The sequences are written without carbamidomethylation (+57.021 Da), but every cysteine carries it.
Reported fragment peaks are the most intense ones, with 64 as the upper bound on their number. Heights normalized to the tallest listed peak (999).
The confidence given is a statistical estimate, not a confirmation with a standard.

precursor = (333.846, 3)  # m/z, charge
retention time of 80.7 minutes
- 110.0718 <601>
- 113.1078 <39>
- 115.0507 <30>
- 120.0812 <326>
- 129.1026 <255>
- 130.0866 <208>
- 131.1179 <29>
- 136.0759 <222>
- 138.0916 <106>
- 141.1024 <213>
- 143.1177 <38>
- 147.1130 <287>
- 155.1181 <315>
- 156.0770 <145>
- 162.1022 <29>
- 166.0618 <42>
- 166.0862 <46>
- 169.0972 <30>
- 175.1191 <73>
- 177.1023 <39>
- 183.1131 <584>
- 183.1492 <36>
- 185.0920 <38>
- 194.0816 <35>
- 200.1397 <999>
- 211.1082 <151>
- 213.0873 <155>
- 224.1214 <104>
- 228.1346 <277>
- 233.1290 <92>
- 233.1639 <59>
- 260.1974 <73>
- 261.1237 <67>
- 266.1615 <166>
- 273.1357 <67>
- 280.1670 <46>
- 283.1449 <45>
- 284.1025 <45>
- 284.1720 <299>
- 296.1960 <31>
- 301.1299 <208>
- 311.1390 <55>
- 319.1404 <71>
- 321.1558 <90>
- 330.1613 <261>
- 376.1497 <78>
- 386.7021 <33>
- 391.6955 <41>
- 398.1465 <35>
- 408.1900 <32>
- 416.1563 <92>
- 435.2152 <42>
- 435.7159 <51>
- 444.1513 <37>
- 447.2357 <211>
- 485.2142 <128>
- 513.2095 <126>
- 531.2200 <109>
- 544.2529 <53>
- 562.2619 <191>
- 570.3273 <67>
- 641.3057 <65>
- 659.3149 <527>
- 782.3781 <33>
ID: LNLPDYHK
Conf.: confident
Also possible: none
Modified residues: none; Elemental formula: C46H70N12O13; Matched intensity: 64%; Backbone bonds with an ion: 6 of 7; Protein: Bromodomain-containing protein 3 (BRD3, Q15059); Location: 68-75; Order not fixed by the main ion series: L1-N2
Peak labels:
- 110.0718 <601> immonium H
- 113.1078 <39> n/a
- 115.0507 <30> n/a
- 120.0812 <326> n/a
- 129.1026 <255> y1-H2O
- 130.0866 <208> y1-NH3
- 131.1179 <29> n/a
- 136.0759 <222> immonium Y
- 138.0916 <106> n/a
- 141.1024 <213> n/a
- 143.1177 <38> n/a
- 147.1130 <287> y1
- 155.1181 <315> n/a
- 156.0770 <145> n/a
- 162.1022 <29> n/a
- 166.0618 <42> n/a
- 166.0862 <46> n/a
- 169.0972 <30> n/a
- 175.1191 <73> n/a
- 177.1023 <39> n/a
- 183.1131 <584> n/a
- 183.1492 <36> n/a
- 185.0920 <38> int(PD-CO)
- 194.0816 <35> n/a
- 200.1397 <999> a2
- 211.1082 <151> b2-NH3
- 213.0873 <155> int(PD)
- 224.1214 <104> y3^2+
- 228.1346 <277> b2
- 233.1290 <92> n/a
- 233.1639 <59> n/a
- 260.1974 <73> n/a
- 261.1237 <67> n/a
- 266.1615 <166> y2-H2O
- 273.1357 <67> int(YH-CO)
- 280.1670 <46> n/a
- 283.1449 <45> n/a
- 284.1025 <45> n/a
- 284.1720 <299> y2
- 296.1960 <31> n/a
- 301.1299 <208> int(YH)
- 311.1390 <55> n/a
- 319.1404 <71> n/a
- 321.1558 <90> y5-H2O^2+
- 330.1613 <261> y5^2+
- 376.1497 <78> int(PDY)
- 386.7021 <33> y6^2+
- 391.6955 <41> n/a
- 398.1465 <35> n/a
- 408.1900 <32> n/a
- 416.1563 <92> int(DYH)
- 435.2152 <42> y7-NH3^2+
- 435.7159 <51> n/a
- 444.1513 <37> n/a
- 447.2357 <211> y3
- 485.2142 <128> n/a
- 513.2095 <126> int(PDYH)
- 531.2200 <109> n/a
- 544.2529 <53> y4-H2O
- 562.2619 <191> y4
- 570.3273 <67> n/a
- 641.3057 <65> y5-H2O
- 659.3149 <527> y5
- 782.3781 <33> n/a

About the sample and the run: Sample source (organism): Homo sapiens. Recorded for this sample: material: cells; extract: HLA class I bound peptides (immunoprecipitation); fraction: SCX fraction 2. The fragmentation method was HCD.